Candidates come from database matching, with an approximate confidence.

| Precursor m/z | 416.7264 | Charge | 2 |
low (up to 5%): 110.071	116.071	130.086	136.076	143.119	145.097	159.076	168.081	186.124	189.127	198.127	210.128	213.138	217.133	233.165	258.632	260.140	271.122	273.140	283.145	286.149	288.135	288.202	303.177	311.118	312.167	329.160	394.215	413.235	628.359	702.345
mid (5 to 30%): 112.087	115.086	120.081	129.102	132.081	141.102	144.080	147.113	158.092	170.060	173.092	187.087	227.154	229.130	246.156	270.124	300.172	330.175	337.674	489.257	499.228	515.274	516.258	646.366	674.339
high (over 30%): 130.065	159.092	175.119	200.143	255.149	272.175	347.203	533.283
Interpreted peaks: y1 at 175.119; y2 at 246.156; y3 at 347.203; y4 at 533.283; y5 at 646.366; b2 at 300.172; y1-NH3 at 158.092; y2-NH3 at 229.130; y3-NH3 at 330.175; y4-H2O at 515.274; y4-NH3 at 516.258; y4-NH3 2+ at 258.632; y5-H2O at 628.359; a2 at 272.175; int. TA-CO at 145.097; int. TA at 173.092; int. WT-CO at 260.140; int. WT-H2O at 270.124; int. WT at 288.135; imm R-NH3 at 112.087; imm W at 159.092
Leading candidate: WLWTAR [99%]
PTMs: none
Molecular formula: C41H57N11O8
Calculated monoisotopic mass: 831.4392 Da
Precursor mass error: -1.1 ppm
Neutral mass: 831.438 Da
Residues the ladder does not order: none

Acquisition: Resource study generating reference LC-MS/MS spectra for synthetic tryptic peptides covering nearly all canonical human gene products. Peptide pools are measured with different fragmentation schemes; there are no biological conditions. Sample details: run type: standard. Fragmentation was done with HCD. No biological sample was used; the peptides were synthesised.